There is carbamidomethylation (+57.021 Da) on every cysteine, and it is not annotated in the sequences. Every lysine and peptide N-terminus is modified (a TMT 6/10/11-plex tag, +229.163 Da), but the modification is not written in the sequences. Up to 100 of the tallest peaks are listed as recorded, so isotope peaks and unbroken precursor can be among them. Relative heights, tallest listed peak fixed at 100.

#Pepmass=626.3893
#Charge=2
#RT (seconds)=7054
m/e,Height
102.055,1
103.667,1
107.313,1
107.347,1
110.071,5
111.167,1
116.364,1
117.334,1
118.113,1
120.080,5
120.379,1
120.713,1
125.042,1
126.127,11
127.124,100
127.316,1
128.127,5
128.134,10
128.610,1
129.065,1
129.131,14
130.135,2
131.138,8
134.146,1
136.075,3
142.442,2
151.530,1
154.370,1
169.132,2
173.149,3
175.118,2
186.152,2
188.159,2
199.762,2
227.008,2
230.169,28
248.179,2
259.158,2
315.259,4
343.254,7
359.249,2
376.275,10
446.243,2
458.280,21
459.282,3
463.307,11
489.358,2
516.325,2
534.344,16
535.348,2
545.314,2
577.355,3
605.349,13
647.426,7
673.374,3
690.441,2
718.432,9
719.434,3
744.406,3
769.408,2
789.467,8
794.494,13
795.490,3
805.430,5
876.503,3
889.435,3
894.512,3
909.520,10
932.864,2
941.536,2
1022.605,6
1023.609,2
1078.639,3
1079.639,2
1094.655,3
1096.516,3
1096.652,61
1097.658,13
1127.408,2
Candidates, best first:
1) LDFIASK - 0.99
Modified residues: only the fixed ones; Chemical formula: C53[13C]8H100N10[15N]2O15; Monoisotopic mass: 1250.7640 Da; Precursor mass error: +0.0 ppm; Share of listed intensity explained: 66%; Termini: one end was not made by the enzyme; Stretches of unproven order: none
Peaks accounted for: imm(F) (120.080); reporter ion (126.127); reporter ion (127.124); reporter ion (128.127); reporter ion (128.134); reporter ion (129.131); reporter ion (130.135); reporter ion (131.138); intact tag (230.169); a1+ (315.259); b1+ (343.254); y1-NH3+ (359.249); y1+ (376.275); b2+ (458.280); b2+ isotope (459.282); y2+ (463.307); y3-H2O+ (516.325); y3+ (534.344); y3+ isotope (535.348); a3+ (577.355); b3+ (605.349); y4+ (647.426); a4+ (690.441); b4+ (718.432); b4+ isotope (719.434); b5+ (789.467); y5+ (794.494); y5+ isotope (795.490); b6+ (876.503); y6+ (909.520)

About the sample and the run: Species of origin: Felis catus. Sample conditions: material: kidney cortex. The enzyme used for digestion was trypsin. Which instrument? Orbitrap Fusion Lumos.